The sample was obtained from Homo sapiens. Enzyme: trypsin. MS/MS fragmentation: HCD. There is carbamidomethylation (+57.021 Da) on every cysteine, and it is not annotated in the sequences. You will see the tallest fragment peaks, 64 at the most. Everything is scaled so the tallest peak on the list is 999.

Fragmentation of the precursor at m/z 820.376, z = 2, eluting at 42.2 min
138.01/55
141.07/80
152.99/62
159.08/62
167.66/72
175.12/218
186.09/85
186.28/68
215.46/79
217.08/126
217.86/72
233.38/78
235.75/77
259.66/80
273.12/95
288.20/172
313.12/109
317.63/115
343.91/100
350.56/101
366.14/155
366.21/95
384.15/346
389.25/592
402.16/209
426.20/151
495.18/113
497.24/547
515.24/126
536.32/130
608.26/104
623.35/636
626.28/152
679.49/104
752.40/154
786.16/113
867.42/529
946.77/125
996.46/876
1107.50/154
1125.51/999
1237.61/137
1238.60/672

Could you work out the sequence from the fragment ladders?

The 2+ precursor ion, m/z 820.376, has neutral mass 1638.737 Da.

y series read C-terminus first; origin at water plus a proton (19.018):
y1 175.12: +156.10 = R
y2 288.20: +113.08 = L/I
y3 389.25: +101.05 = T
y4 536.32: +147.07 = F
y5 623.35: +87.03 = S
y6 752.40: +129.05 = E
y7 867.42: +115.02 = D
y8 996.46: +129.04 = E
y9 1125.51: +129.05 = maybe E
y10 1238.60: +113.09 = L/I
Intact peptide (MH+) less the final y ion: 401.14 = an unassigned stretch

Reading from the N-terminal end, the b series starts at a proton (1.007):
b? 186.09: +185.08 = a gap consistent with A + N, or G + Q
b? 273.12: +87.03 = S
b? 402.16: +129.04 = E
b? 515.24: +113.08 = L/I

What the steps support is {185.08}SEL{129.05}EDESFTLR; they leave the rest open. L is written for L/I.

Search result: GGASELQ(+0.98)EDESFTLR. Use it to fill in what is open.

185.08 = GGA (calculated 185.080)
129.05 = Q(+0.98) (calculated 129.043)
The whole peptide comes to 1638.737 Da, against 1638.737 measured.

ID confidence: very strong
Ions assigned:
mz,ion
141.07,internal AS-H2O
159.08,internal AS
175.12,y1
186.09,b3
217.08,internal SE
273.12,b4
288.20,y2
384.15,b5-H2O
389.25,y3
402.16,b5
497.24,b6-H2O
515.24,b6
536.32,y4
623.35,y5
626.28,b7-H2O
752.40,y6
867.42,y7
996.46,y8
1107.50,y9-H2O
1125.51,y9
1238.60,y10